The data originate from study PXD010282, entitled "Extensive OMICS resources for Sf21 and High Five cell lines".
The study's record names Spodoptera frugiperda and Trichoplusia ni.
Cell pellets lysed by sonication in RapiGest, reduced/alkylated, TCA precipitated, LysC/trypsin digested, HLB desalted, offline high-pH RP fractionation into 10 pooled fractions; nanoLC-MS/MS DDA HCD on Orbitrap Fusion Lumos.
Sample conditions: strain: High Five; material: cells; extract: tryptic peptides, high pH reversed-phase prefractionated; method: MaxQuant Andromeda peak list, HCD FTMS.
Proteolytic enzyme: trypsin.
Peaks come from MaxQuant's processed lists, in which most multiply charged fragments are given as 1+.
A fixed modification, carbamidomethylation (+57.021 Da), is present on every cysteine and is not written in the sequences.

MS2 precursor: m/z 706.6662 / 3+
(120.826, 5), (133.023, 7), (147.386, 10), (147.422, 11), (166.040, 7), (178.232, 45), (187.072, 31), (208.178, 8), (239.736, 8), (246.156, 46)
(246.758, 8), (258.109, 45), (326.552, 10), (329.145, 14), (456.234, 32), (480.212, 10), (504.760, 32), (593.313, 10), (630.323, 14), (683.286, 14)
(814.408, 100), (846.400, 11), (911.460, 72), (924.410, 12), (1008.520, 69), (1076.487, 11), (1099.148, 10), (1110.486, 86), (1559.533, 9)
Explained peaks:
mz,ion
246.156,y2 +AR
630.323,y6
814.408,y8 +PS
911.460,y9 +P
456.234,y9^2
1008.520,y10 +P
504.760,y10^2
187.072,b2 +GE
258.109,b3 +A
329.145,b4 +A
1110.486,b12
Candidate: GEAAVASEHGSNPPPSPATDAR 0.90
PTMs: none; Mass error: -0.3 ppm; Share of listed intensity explained: 73%; Organism: Trichoplusia ni; Measured neutral mass: 2116.977 Da; Residues the ladder does not order: G1-E2, V5-N12, P15-S16, P17-D20, A21-R22